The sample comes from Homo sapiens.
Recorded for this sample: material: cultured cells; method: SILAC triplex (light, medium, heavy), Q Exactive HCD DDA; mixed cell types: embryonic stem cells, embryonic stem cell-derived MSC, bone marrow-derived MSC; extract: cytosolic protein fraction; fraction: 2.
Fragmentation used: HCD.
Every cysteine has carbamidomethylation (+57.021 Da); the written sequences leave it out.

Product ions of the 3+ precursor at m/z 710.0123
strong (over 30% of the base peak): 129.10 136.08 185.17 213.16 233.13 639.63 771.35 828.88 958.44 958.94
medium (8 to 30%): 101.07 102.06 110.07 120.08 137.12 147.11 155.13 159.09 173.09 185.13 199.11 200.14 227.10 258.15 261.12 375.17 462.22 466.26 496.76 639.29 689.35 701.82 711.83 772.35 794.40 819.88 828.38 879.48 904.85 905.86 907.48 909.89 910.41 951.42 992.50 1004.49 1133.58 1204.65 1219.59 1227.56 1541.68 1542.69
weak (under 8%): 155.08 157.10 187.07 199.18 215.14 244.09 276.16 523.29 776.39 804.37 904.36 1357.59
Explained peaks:
- a2, 185.17
- y17^2+ isotope, 958.94
- y1-H2O, 129.10
- immonium Y, 136.08
- y14^2+, 771.35
- y17^2+, 958.44
- y17^3+ isotope, 639.63
- b2, 213.16
- y15^2+ isotope, 828.88
- int. PYN, 375.17
- immonium H, 110.07
- b13-NH3^2+, 711.83
- y15^2+, 828.38
- y17^3+, 639.29
- y4, 462.22
- immonium Q, 101.07
- y9, 1004.49
- immonium E, 102.06
- y6, 689.35
- y1, 147.11
- y2-H2O, 258.15
- y7, 804.37
- y2, 276.16
Proposed sequence: VIPYNPSSHESLDQVGEEK
Reliability: 0.99
Theoretical neutral mass: 2127.0120 Da | Precursor error: +1.4 ppm